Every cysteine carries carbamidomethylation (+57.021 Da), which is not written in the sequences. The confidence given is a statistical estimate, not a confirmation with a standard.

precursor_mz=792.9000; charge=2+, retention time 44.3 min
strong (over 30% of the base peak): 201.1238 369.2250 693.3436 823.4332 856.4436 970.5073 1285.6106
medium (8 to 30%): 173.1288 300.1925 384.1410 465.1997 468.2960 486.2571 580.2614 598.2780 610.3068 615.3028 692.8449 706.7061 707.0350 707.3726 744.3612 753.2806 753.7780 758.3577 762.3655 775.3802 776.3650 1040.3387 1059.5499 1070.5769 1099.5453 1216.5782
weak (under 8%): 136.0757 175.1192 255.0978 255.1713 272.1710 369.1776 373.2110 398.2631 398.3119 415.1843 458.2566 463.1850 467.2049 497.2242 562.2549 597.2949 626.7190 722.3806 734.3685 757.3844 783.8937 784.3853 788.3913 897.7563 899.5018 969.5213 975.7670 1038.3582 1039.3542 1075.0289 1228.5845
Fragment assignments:
* 173.1288 = a2
* 175.1192 = y1
* 201.1238 = b2
* 272.1710 = y2
* 300.1925 = b3
* 369.2250 = y3
* 415.1843 = VGEE internal
* 463.1850 = GEEF internal
* 468.2960 = y4
* 486.2571 = b5
* 597.2949 = b6-H2O
* 615.3028 = b6
* 692.8449 = y12++
* 744.3612 = b7-H2O
* 762.3655 = b7
* 783.8937 = p-H2O++
* 784.3853 = p-NH3++
* 823.4332 = y7
* 970.5073 = y8
* 1099.5453 = y9
* 1216.5782 = b11
* 1228.5845 = y10
* 1285.6106 = y11
Peptide call: SLVGEEFPEEVPPR - very high, 99%
Formula: C71H109N17O24
Matched intensity: 50%
Protein's organism: Homo sapiens
Precursor neutral mass: 1583.785 Da

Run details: organism=Homo sapiens. The method of fragmentation was HCD.